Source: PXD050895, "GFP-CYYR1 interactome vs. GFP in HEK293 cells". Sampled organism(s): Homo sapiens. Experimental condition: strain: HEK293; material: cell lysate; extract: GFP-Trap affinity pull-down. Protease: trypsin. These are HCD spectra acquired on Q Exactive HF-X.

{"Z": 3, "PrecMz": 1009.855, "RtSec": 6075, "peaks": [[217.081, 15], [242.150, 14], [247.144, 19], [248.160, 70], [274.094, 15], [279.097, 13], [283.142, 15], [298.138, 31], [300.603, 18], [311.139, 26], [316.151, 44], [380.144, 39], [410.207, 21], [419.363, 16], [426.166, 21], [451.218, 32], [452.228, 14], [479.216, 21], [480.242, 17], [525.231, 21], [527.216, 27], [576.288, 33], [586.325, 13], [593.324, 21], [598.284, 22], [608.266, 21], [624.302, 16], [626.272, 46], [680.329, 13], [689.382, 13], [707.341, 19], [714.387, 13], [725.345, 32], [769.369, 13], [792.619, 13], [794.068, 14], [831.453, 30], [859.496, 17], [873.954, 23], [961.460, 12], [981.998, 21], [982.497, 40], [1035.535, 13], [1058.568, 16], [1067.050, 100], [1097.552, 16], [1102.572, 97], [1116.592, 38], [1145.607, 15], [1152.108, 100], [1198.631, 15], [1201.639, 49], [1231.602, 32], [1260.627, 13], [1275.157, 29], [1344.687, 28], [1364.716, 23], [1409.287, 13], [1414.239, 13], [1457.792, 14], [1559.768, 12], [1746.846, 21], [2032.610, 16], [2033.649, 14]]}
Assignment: VTDYFVVAGLTDTSTLLDQEINRLDTK
Chance of being right: 0.99
Runners-up: -
Explained intensity: 69% | Protein match: DENN domain-containing protein 4C (DENND4C, Q5VZ89) | Position in protein: 9-35 | Neutral mass: 3026.543 Da
Explained peaks: internal-TD 217.08, internal-AGL 242.15, internal-FV 247.14, y2 248.16, internal-DY 279.10, internal-YF-CO 283.14, b3-H2O 298.14, internal-YF 311.14, b3 316.15, internal-TDY 380.14, internal-YFV 410.21, internal-DYF 426.17, a4 451.22, b4 479.22, internal-DYFV 525.23, internal-TDYF 527.22, a5 598.28, b5-H2O 608.27, b5 626.27, b6-H2O 707.34, b6 725.35, y7 859.50, y15²⁺ 873.95, y17²⁺ 982.00, y17²⁺ 13C 982.50, y19²⁺ 1067.05, y20²⁺ 1102.57, y9 1116.59, y21²⁺ 1152.11, y22²⁺ 1201.64, y23²⁺ 1275.16, y11 1344.69, y25²⁺ 1414.24, y12 1457.79